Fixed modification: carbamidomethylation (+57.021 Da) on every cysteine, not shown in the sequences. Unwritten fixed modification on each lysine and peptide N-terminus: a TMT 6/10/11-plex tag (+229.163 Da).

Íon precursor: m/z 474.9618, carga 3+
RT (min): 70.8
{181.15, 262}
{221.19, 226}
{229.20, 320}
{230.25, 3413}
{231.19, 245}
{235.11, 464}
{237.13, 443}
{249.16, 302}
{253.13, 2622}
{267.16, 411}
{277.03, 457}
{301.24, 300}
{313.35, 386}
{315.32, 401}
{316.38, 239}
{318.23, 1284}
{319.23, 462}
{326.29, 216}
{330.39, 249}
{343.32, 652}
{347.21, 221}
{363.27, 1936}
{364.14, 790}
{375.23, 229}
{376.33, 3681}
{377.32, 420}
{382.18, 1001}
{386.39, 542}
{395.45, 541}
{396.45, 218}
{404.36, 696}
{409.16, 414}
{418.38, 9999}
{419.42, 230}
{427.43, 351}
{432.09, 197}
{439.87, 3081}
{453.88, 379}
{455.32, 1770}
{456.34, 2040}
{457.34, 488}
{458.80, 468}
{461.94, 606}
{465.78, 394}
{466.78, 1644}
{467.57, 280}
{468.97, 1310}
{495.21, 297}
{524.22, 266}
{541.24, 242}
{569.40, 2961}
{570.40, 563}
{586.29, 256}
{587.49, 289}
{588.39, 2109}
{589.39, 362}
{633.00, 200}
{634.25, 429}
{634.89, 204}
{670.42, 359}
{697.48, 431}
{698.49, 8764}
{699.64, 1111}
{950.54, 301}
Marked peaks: 376.33 y1, 588.39 y3, 363.27 y4(2+), 343.32 b1, 456.34 b2, 569.40 b3, 698.49 b4, 418.38 b5(2+), 950.54 b6, 455.32 y2-H2O, 466.78 b6-H2O(2+), 315.32 a1, 468.97 precursor-H2O(3+), 377.32 y1 13C, 457.34 b2 13C, 589.39 y3 13C, 699.64 b4 13C
Possible identities:
* IIIEHDPK [high, 99%]
Modifications: only the fixed ones; Formula: C60[13C]8H113N13[15N]2O17; Monoisotopic mass: 1421.8648 Da; Error: -0.9 ppm; Intensity explained: 60%; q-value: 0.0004; From protein: DNA-directed RNA polymerase subunit beta (PAPYR_2188, A0ABQ8USS4); Taxon: Paratrimastix pyriformis; Order taken from the database: none

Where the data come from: Origin (species): Paratrimastix pyriformis. Sample conditions: material: cells; tmt channels: differential centrifugation subcellular fractions (LOPIT). Cleavage enzyme: trypsin. Instrument used: Orbitrap Fusion. Fragmentation used: CID. Fragment masses are of low resolution, good to about 0.5 m/z.